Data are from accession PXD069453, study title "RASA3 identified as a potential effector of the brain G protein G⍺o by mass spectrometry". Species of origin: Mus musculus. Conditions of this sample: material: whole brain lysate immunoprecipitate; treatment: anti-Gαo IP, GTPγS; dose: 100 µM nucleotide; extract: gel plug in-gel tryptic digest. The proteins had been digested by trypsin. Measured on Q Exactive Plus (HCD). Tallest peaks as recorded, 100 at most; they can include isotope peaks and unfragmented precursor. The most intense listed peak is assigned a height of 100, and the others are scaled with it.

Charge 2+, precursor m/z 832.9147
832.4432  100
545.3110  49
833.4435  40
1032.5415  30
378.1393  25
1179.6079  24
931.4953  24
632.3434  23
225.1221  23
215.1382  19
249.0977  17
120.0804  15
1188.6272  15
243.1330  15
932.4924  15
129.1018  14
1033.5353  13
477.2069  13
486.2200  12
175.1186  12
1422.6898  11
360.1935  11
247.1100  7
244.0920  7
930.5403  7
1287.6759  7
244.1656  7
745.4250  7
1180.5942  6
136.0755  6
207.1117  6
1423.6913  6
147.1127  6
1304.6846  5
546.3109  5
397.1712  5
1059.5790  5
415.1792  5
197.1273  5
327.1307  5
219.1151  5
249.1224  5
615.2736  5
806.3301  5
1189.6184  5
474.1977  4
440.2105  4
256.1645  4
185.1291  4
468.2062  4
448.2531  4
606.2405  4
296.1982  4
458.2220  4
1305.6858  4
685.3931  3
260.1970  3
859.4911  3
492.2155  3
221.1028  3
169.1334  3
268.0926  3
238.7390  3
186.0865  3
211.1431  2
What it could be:
  [Gln->pyro-Glu]-QHEVEEAANILTATR (prob. 99%)
PTMs: cyclisation to pyroglutamate on the N-terminus; Chemical formula: C70H113N21O26; Monoisotopic mass: 1663.8166 Da; Error: -1.0 ppm; Explained intensity: 17%; Bonds covered: 8 of 14; From protein: Arf-GAP with coiled-coil, ANK repeat and PH domain-containing protein 2 (Acap2, Q6ZQK5); Position in protein: 149-163; Precursor neutral mass: 1663.815 Da
Peak labels:
  175.1186 y1
  221.1028 a2
  249.0977 b2
  378.1393 b3
  448.2531 y4
  477.2069 b4
  606.2405 b5
  806.3301 b7
  859.4911 y8
  930.5403 y9
  1059.5790 y10
  1188.6272 y11
  1287.6759 y12